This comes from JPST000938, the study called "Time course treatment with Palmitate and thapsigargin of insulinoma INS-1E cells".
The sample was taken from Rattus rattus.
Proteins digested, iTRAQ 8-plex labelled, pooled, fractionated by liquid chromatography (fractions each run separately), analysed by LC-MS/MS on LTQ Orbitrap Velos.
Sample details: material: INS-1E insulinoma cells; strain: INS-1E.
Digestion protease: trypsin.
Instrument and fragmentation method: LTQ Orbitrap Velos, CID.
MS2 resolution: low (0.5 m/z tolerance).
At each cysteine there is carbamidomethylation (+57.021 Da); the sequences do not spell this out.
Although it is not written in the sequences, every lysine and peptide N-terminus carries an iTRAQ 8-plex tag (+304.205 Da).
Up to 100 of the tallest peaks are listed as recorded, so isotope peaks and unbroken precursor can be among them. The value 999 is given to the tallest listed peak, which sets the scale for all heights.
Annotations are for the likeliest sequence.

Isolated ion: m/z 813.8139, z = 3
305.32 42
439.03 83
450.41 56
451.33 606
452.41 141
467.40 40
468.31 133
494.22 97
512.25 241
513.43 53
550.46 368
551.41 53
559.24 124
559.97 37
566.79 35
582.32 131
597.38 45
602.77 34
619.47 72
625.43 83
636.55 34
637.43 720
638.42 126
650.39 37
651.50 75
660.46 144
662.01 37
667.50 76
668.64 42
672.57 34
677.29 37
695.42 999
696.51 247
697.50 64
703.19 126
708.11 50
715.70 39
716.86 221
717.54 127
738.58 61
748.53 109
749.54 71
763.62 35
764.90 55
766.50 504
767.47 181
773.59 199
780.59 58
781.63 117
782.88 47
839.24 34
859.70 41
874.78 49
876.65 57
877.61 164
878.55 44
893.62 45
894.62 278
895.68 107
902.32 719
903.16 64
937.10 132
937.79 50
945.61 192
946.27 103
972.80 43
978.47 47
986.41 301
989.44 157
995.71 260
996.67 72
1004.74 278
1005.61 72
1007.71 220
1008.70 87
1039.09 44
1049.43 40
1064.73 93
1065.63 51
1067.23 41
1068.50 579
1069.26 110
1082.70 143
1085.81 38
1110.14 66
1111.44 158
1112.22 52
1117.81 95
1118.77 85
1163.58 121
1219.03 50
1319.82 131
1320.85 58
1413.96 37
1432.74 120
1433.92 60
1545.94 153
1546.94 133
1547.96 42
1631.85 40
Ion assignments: 451.33 [y1 +K], 550.46 [y2 +V], 637.43 [y3 +S], 766.50 [y4 +E], 894.62 [y5 +Q], 1007.71 [y6 +L], 662.01 [y9++ +SDI], 1631.85 [y12 +PVL], 468.31 [b1 +Y], 582.32 [b2 +N], 695.42 [b3 +I], 1004.74 [b6 +IPV], 1117.81 [b7 +L], 1319.82 [b9 +SD], 660.46 [b9++], 1432.74 [b10 +I], 716.86 [b10++], 1545.94 [b11 +L], 773.59 [b11++], 902.32 [b13++ +QE], 945.61 [b14++ +S], 619.47 [y3-H2O], 748.53 [y4-H2O], 651.50 [b9-H2O++], 667.50 [a3], 877.61 [a5 or y5-NH3], 986.41 [y15++ or b15-H2O++], 452.41 [y1 13C], 551.41 [y2 13C], 638.42 [y3 13C], 696.51 [b3 13C], 767.47 [y4 13C], 895.68 [y5 13C], 1005.61 [b6 13C], 1008.70 [y6 13C], 1118.77 [b7 13C], 1320.85 [b9 13C], 1433.92 [b10 13C], 1546.94 [b11 13C]
Best match: YNIIPVLSDILQESVK [99%]
Modified residues: only the fixed ones
Molecular formula: C98[13C]14H187N25[15N]2O32
Calculated monoisotopic mass: 2438.4246 Da
Intensity explained: 63%
Cleavages seen: 13 of 15
Source protein: V-type proton ATPase subunit H (Atp6v1h, A0A8I5ZWI2)
Location: 263-278